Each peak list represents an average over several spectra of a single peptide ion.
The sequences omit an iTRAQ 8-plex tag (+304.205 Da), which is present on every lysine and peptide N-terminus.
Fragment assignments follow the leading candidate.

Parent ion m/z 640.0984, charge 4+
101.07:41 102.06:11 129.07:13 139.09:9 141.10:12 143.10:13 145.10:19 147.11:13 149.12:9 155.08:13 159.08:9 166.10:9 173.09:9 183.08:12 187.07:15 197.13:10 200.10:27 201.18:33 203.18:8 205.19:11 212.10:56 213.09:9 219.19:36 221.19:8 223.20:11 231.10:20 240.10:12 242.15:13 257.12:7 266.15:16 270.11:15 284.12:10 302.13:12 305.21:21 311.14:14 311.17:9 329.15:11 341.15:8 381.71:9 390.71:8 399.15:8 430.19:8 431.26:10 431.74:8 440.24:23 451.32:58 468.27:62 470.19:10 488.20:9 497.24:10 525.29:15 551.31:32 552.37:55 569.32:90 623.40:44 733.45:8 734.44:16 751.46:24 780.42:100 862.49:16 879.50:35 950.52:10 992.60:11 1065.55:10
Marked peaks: 780.42 b4 | 569.32 b2 | 468.27 b1 | 451.32 y1 | 212.10 internal PN | 552.37 y2 | 623.40 y3 | 101.07 Imm-Q | 551.31 b2-H2O | 200.10 internal AQ | 751.46 y4 | 305.21 whole tag | 231.10 internal TE | 145.10 internal AT-CO | 734.44 y4-NH3 | 187.07 internal AD | 311.14 internal EAQ-H2O | 242.15 internal QI | 155.08 internal AT-H2O | 302.13 internal ATE | 329.15 internal EAQ | 102.06 Imm-E | 992.60 y6 | 431.26 y5-H2O 2+ | 497.24 internal PNVAD | 950.52 b6 | 1065.55 b7 | 284.12 internal ATE-H2O | 311.17 internal PNV | 213.09 internal TE-H2O | 173.09 internal AT | 159.08 internal AD-CO | 430.19 internal TEAQ | 733.45 y4-H2O | 257.12 internal QQ
Candidate: YTPNVADATEAQIQQATK
Est. probability: 99%
Modifications: only the fixed ones; Monoisotopic mass: 2556.3645 Da; Intensity explained: 69%; Order not fixed by the main ion series: P3-N4, V5-A6, A8-Q12, I13-Q14

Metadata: organism=Escherichia coli. How were the ions fragmented? By HCD.